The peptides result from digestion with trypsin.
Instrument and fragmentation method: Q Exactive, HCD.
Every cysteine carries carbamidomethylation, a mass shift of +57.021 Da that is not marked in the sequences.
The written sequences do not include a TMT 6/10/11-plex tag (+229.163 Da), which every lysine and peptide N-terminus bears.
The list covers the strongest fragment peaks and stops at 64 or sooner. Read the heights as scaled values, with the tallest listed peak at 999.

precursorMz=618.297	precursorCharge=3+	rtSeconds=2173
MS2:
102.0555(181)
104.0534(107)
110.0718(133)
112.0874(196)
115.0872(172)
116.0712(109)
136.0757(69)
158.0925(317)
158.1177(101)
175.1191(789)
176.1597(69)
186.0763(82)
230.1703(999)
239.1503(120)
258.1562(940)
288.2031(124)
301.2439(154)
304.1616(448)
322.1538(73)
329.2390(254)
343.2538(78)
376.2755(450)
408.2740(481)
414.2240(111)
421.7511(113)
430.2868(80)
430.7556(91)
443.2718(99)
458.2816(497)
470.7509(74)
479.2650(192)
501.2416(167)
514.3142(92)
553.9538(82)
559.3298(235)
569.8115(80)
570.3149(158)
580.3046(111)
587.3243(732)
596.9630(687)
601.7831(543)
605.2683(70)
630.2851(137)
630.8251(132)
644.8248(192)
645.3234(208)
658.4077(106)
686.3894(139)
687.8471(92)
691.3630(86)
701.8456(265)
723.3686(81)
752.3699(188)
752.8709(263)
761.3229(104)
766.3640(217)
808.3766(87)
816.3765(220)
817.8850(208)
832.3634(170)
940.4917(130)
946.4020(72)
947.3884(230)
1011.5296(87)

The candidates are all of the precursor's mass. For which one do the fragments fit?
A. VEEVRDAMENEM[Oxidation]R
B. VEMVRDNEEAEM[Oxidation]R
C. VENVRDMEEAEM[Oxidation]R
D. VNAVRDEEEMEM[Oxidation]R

A, namely VEEVRDAMENEM[Oxidation]R. The b and y ion matches total 12 for A, 6 for B, 6 for C and 6 for D.

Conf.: confident, 99%
Peaks accounted for:
m/z 102.0555: imm. E
m/z 104.0534: imm. M
m/z 112.0874: imm. R-NH3
m/z 158.0925: y1-NH3+
m/z 175.1191: y1+
m/z 230.1703: intact tag
m/z 258.1562: y2-CH4SO+
m/z 301.2439: a1+
m/z 322.1538: y2+
m/z 329.2390: b1+
m/z 421.7511: b5++
m/z 430.2868: a2+
m/z 458.2816: b2+
m/z 470.7509: b6-NH3++
m/z 479.2650: b6++
m/z 501.2416: y4-CH4SO+
m/z 559.3298: a3+
m/z 580.3046: b8++
m/z 587.3243: b3+
m/z 596.9630: precursor-CH4SO+++
m/z 630.2851: y5-CH4SO+
m/z 644.8248: b9++
m/z 645.3234: b9++ iso1
m/z 686.3894: b4+
m/z 701.8456: b10++
m/z 761.3229: y6-CH4SO+
m/z 766.3640: b11++
m/z 832.3634: y7-CH4SO+
m/z 940.4917: b6-NH3+
m/z 947.3884: y8-CH4SO+
m/z 1011.5296: b7-NH3+